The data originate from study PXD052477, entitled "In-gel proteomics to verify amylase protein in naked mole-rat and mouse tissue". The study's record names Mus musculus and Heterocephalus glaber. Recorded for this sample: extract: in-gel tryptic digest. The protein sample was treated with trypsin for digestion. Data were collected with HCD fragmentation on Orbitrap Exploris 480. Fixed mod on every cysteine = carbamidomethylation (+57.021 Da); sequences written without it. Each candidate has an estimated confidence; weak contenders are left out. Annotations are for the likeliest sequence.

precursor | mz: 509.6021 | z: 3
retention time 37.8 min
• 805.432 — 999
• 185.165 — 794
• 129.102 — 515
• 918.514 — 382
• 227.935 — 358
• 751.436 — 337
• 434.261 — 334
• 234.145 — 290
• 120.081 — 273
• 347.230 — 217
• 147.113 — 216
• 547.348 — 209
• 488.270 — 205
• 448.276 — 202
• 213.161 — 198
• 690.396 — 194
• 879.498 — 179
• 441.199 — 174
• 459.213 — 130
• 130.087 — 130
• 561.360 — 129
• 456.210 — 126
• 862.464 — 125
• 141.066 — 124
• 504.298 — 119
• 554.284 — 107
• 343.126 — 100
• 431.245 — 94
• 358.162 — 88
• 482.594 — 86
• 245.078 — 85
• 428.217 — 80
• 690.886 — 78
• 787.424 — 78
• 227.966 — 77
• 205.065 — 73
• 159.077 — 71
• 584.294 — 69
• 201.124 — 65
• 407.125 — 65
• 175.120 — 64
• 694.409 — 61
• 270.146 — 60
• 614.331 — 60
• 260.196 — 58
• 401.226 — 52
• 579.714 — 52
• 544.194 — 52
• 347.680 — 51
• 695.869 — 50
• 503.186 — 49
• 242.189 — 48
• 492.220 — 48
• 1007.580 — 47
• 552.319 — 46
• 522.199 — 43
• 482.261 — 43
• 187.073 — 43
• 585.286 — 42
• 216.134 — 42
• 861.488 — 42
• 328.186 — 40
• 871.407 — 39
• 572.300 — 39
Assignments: 147.113 [y1 +K]; 260.196 [y2 +L]; 347.230 [y3 +S]; 434.261 [y4 +S]; 547.348 [y5 +I]; 694.409 [y6 +F]; 751.436 [y7 +G]; 879.498 [y8 +Q]; 1007.580 [y9 +K]; 504.298 [y9++]; 205.065 [b2 +M[+15.9949]G]; 407.125 [b4 +SD]; 129.102 [y1-H2O]; 130.087 [y1-NH3]; 242.189 [y2-H2O]; 861.488 [y8-H2O]; 862.464 [y8-NH3]; 431.245 [y8-H2O++]; 552.319 [y10-NH3++]; 141.066 [b2-CH4SO]; 343.126 [b4-CH4SO]; 456.210 [b5-CH4SO]; 488.270 [prec-CH4SO+++]; 120.081 [immonium F]
Sequence: M[+15.9949]GSDLKQGFISSLK
Conf.: confident, 99%
Modified residues: oxidation on M1
Intensity explained: 40%
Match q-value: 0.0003
Observed mass: 1525.784 Da
Stretches of unproven order: M1-G2, S3-D4
Probably co-isolated: VLDELTLSK/2 at m/z 509.30, with 213.161 [b2]; 234.145 [y2]; 328.186 [b3]; 448.276 [y4]; 561.360 [y5]; 805.432 [y7]; 918.514 [y8]